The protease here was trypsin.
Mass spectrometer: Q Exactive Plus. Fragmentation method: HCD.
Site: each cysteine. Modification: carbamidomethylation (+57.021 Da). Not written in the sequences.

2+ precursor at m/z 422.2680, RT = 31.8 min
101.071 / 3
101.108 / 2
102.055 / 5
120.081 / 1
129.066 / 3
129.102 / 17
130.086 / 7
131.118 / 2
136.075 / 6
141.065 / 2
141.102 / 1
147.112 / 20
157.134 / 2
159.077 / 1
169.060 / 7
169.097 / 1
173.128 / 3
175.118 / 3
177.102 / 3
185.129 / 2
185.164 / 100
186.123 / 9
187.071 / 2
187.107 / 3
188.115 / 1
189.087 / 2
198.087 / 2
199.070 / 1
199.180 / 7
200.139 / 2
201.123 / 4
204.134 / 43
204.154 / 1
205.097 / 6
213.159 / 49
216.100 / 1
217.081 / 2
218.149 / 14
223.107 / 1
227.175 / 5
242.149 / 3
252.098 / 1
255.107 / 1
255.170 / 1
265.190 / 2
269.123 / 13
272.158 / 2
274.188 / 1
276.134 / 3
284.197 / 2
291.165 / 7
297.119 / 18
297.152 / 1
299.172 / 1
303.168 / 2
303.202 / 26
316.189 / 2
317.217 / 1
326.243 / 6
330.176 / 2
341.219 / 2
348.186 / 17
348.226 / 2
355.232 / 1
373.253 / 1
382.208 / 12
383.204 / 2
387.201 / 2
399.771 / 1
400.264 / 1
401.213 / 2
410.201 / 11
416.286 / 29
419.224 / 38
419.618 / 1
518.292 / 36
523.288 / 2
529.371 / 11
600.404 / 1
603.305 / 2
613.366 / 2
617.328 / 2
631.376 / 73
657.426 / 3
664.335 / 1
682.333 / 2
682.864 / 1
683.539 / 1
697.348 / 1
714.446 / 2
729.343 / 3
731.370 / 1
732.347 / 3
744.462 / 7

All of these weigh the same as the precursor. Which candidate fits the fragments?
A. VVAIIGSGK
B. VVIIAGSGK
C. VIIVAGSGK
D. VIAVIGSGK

C

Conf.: confident, 99%
Peak assignments: 101.07 int(AG-CO) | 101.11 imm(K) | 129.07 int(AG) | 129.10 y1-H2O | 130.09 y1-NH3 | 147.11 y1 | 185.16 a2 | 186.12 y2-H2O | 187.11 y2-NH3 | 199.18 int(II-CO) | 204.13 y2 | 213.16 b2 | 227.18 int(II) | 284.20 int(IVA) | 291.17 y3 | 316.19 y7(2+) | 326.24 b3 | 330.18 y4-H2O | 341.22 int(IVAG) | 348.19 y4 | 401.21 y5-H2O | 419.22 y5 | 518.29 y6 | 613.37 y7-H2O | 631.38 y7 | 744.46 y8
Likely also present: EGGAIIVGK, charge 2, m/z 422.25; its peaks: 187.07 b2 | 303.20 y3 | 416.29 y4 | 529.37 y5 | 600.40 y6 | 657.43 y7 | 714.45 y8